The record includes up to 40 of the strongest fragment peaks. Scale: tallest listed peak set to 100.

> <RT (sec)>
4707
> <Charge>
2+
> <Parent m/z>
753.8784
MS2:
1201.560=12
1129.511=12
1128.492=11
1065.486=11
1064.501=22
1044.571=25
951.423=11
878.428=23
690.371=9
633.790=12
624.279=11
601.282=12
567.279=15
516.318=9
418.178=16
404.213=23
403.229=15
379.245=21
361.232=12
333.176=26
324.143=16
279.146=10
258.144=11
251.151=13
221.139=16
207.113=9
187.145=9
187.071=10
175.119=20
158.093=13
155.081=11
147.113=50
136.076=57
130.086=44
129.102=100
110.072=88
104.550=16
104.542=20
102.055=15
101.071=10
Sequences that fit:
#1 KIHWM(ox)EVYAGEK | highly likely, 90%
Formula: C69H103N17O19S
Calculated mass: 1505.7337 Da
Explained intensity: 68%
Backbone bonds with an ion: 5 of 11
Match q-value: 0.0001
Source protein: Isocitrate dehydrogenase [NADP] (icd, A0ABR4RLH2)
Position in protein: 64-75
Taxon: Bordetella bronchiseptica
Neutral mass: 1505.742 Da
Order taken from the database: K1-H3, W4-V7, G10-E11
Peak assignments: 102.06: immonium E, 110.07: immonium H, 129.10: y1-H2O+, 130.09: y1-NH3+, 136.08: immonium Y, 147.11: y1+, 187.07: internal GE, 251.15: internal IH, 258.14: y2-H2O+, 324.14: internal HW, 333.18: y3+, 361.23: b3-H2O+, 379.25: b3+, 404.21: y4+, 567.28: y5+, 624.28: y10-H2O++, 878.43: y8-CH4SO+, 1064.50: y9-CH4SO+, 1128.49: y9+, 1201.56: y10-CH4SO+

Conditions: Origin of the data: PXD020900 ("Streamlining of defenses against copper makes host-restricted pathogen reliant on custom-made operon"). Taxonomy: Bordetella bronchiseptica. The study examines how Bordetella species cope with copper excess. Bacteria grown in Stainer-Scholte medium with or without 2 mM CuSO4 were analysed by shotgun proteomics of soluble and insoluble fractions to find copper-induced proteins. Protease for the digest: trypsin. Tandem mass spectra were obtained on Q Exactive.